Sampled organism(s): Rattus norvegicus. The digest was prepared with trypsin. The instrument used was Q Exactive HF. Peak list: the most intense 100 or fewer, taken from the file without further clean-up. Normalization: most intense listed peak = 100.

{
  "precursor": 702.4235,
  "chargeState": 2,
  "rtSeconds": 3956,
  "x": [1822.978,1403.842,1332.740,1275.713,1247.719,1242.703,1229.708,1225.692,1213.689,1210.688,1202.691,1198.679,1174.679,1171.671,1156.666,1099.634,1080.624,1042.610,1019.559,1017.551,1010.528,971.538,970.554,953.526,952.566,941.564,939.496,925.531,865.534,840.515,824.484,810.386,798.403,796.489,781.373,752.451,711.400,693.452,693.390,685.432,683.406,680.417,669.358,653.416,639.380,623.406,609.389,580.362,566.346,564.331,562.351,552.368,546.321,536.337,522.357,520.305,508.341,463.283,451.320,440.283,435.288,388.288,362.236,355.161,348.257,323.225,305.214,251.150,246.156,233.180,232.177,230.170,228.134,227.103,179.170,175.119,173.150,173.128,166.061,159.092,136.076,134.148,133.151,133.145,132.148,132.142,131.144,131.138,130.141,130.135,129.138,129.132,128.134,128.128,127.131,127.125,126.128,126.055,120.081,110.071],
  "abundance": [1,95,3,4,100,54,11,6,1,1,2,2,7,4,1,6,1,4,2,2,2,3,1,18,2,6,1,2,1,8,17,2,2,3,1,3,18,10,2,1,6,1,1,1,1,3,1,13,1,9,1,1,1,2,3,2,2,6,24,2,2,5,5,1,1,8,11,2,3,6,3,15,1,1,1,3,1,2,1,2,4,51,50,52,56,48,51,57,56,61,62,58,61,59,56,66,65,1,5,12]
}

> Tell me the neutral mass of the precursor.
1402.832 Da, found by subtracting 1.00728 from the m/z and multiplying the difference by 2.

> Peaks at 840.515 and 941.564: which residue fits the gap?
With a residue mass of 101.048, threonine (T) matches the gap of 101.049.

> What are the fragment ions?
  1403.842 prec
  127.125 reporter ion
  126.128 reporter ion
  129.138 reporter ion
  130.135 reporter ion
  128.134 reporter ion
  128.128 reporter ion
  129.132 reporter ion
  131.138 reporter ion
  127.131 reporter ion
  132.148 reporter ion
  130.141 reporter ion
  133.145 reporter ion
  131.144 reporter ion
  134.148 reporter ion
  133.151 reporter ion
  132.142 reporter ion
  451.320 y1
  953.526 b6
  711.400 b4
  824.484 b5
  580.362 y2
  305.214 tag ion
  693.452 y3
  564.331 b3
  840.515 y4
  683.406 a4
  463.283 b2
  941.564 y5
  362.236 b1
  120.081 imm(F)
  1042.610 y6
  796.489 a5
  925.531 a6
  435.288 a2
  693.390 b4-H2O
  536.337 a3
  562.351 y2-H2O
  546.321 b3-H2O

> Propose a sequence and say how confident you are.
* [+304.2071]-GTTFLEK[+304.2071] (0.99)

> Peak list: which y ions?
y1, y2, y3, y4, y5 and y6.

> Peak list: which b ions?
b1, b2, b3, b4, b5 and b6.

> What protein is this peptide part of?
Torsin-1A-interacting protein 1 (Tor1aip1, Q5PQX1), residues 390 to 396.

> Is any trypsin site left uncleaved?
No.